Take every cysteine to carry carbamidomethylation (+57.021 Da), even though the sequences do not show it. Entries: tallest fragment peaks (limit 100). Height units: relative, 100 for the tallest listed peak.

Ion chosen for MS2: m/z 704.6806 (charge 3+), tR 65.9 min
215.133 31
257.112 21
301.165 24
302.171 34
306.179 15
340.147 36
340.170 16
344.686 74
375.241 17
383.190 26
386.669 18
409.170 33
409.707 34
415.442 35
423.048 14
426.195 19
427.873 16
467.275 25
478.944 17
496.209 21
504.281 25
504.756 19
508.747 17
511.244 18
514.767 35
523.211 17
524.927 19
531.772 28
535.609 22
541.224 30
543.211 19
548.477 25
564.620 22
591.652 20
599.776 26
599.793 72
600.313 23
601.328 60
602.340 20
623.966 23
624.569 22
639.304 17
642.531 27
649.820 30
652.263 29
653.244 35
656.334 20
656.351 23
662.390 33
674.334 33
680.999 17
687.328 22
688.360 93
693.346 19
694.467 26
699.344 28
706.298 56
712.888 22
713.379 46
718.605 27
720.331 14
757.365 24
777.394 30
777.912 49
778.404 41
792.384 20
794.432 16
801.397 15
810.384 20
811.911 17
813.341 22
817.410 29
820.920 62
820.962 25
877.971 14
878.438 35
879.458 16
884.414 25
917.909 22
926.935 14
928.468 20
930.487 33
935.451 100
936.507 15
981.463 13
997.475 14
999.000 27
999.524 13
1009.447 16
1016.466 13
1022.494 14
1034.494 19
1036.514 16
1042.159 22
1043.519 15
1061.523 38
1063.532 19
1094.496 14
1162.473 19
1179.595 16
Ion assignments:
y5(2+)	301.17
b3-H2O	340.15
y6(2+)	344.69
y3	375.24
y4	504.28
b5-H2O	541.22
y10(2+)	599.79
y5	601.33
y16(3+)	623.97
b11-H2O(2+)	639.30
y11(2+)	656.33
y6	688.36
y12(2+)	712.89
y13(2+)	777.39
y14-H2O(2+)	811.91
y7	817.41
y14(2+)	820.92
y16-NH3(2+)	926.94
y8	930.49
y16(2+)	935.45
b9-NH3	1034.49
y9-H2O	1043.52
y9	1061.52
Plausible peptides:
- EIDNSELLHMLESPESLR [almost certain]
PTMs: none
Elemental formula: C89H146N24O33S
Theoretical neutral mass: 2111.0205 Da
Explained intensity: 33%
Bonds covered: 13 of 17
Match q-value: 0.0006
Peptide ends: one end was not made by the enzyme

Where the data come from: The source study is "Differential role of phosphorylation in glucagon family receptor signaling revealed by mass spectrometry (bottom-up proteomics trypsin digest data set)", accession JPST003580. The sample material stems from Homo sapiens. Recorded for this sample: strain: FreeStyle 293-F; material: cells; treatment: biotinylated GCGR antagonist; dose: 1 µM; time: 10 min. Protein cleavage by trypsin.